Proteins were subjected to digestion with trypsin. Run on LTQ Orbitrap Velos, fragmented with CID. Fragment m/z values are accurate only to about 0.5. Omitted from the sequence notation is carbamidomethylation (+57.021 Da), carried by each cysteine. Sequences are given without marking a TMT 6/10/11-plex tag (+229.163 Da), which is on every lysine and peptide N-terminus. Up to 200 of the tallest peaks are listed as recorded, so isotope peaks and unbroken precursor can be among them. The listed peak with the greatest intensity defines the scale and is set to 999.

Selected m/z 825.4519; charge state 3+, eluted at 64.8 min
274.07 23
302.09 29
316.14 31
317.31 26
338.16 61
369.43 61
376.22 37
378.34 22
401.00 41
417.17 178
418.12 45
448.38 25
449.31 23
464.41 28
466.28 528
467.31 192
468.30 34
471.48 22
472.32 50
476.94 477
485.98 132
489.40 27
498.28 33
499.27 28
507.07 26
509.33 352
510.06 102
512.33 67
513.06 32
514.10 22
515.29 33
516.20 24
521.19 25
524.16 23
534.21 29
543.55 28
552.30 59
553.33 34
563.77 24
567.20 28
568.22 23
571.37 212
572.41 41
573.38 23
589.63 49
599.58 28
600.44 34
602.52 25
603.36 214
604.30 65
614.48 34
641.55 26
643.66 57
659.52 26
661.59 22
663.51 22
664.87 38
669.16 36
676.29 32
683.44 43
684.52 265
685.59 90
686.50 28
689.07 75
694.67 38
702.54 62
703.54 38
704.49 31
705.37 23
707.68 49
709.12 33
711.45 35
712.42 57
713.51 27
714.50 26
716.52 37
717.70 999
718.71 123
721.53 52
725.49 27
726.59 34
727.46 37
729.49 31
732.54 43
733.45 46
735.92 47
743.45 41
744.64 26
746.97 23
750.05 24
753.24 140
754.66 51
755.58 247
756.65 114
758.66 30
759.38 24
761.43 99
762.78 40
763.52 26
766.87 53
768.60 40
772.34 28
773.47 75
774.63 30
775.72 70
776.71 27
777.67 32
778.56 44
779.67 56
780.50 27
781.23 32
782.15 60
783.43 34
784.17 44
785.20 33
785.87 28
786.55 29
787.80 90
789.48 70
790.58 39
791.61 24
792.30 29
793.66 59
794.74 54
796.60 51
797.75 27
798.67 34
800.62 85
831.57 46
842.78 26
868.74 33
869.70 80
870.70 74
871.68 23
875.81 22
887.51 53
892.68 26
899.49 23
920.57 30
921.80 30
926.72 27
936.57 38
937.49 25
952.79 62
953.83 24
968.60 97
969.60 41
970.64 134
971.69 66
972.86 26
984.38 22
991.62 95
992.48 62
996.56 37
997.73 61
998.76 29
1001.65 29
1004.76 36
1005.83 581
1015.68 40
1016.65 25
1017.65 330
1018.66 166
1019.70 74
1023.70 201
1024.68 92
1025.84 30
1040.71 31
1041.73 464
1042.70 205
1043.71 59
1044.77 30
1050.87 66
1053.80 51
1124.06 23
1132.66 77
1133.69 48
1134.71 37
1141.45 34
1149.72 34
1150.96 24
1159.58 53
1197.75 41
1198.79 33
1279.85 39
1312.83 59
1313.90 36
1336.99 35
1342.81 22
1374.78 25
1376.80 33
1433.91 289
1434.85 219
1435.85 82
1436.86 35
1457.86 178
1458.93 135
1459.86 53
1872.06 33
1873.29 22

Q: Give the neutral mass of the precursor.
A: M = (m/z − 1.00728) × 3 = 2473.334 Da.

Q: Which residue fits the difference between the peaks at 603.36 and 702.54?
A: The interval measures 99.18 and matches valine (V), residue mass 99.07.

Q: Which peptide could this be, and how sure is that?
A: ELVLANTAPGFDPFAVHPPPR, secure

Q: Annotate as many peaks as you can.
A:
466.28  y4
467.31  y4 M+1
472.32  b2
485.98  b7++
509.33  y9++
571.37  b3
572.41  b3 M+1
603.36  y5
604.30  y5 M+1
684.52  b4
685.59  b4 M+1
702.54  y6
717.70  y13++
753.24  y14++
755.58  b5
756.65  b5 M+1
773.47  y7
774.63  y7 M+1
920.57  y8
970.64  b7
971.69  b7 M+1
1017.65  y9
1018.66  y9 M+1
1023.70  b8-H2O
1041.73  b8
1042.70  b8 M+1
1132.66  y10
1133.69  y10 M+1
1342.81  b11
1433.91  y13
1434.85  y13 M+1
1457.86  b12
1458.93  b12 M+1
1872.06  b16

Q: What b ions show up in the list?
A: b2, b3, b4, b5, b7, b8, b11, b12 and b16.

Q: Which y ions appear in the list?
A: y4, y5, y6, y7, y8, y9, y10, y13 and y14.

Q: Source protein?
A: UDP-glycosyltransferases domain-containing protein (PCAL00307_LOCUS7320, A0A7S3ZRX6), residues 357 to 377; number of other genes with the same peptide: 1.

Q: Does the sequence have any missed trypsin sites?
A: None were missed.